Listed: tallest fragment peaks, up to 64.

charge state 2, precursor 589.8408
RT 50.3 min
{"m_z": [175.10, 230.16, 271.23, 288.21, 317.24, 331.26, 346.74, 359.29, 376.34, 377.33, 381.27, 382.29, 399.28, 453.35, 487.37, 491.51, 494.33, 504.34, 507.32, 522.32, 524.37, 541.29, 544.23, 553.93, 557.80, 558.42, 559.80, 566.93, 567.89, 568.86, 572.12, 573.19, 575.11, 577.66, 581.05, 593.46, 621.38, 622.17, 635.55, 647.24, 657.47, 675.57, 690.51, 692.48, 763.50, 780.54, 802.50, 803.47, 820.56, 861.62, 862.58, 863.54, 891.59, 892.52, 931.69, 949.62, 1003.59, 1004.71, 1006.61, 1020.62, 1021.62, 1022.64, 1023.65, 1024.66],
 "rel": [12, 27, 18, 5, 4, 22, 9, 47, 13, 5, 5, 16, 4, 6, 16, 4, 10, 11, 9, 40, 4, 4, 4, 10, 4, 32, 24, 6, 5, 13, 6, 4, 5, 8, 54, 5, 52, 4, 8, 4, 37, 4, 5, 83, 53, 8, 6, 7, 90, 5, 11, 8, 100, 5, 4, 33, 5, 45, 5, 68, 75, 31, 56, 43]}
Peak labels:
y1: 175.10
y2-17: 271.23
y2: 288.21
a1: 331.26
b1: 359.29
y3-17: 399.28
y4: 487.37
a2: 494.33
b2-18: 504.34
b2: 522.32
y5-17: 541.29
y5: 558.42
parent-18^2+: 581.05
a3: 593.46
b3: 621.38
y6: 657.47
b4: 692.48
b5: 763.50
y7-18: 802.50
y7-17: 803.47
y7: 820.56
b6: 891.59
b6 isotope: 892.52
b7: 1004.71
Peptide matches: {"(tmt)-EYVAAQLR": "almost certain, 99%"}
Mods: a TMT 6/10/11-plex tag on the N-terminus
Chemical formula: C50[13C]4H88N13[15N]O15
Cleavages seen: 7 of 7
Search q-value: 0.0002
From protein: Scaffold attachment factor B2 (SAFB2, Q14151)
Location: 164-171
Order taken from the database: none

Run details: Sample organism: Homo sapiens. The sample: run type: fraction series; strain: Jurkat; material: cells; health: T-cell acute lymphoblastic leukemia cell line; time: 4 hours; tmt channels: vehicle (DMSO) x3, ALV1 1 µM, ALV2 1 µM; fraction: 20. Peptides were produced with trypsin as the protease. Spectra were acquired by CID fragmentation; the instrument was Orbitrap Fusion Lumos. Expect fragment mass errors of up to 0.5 m/z.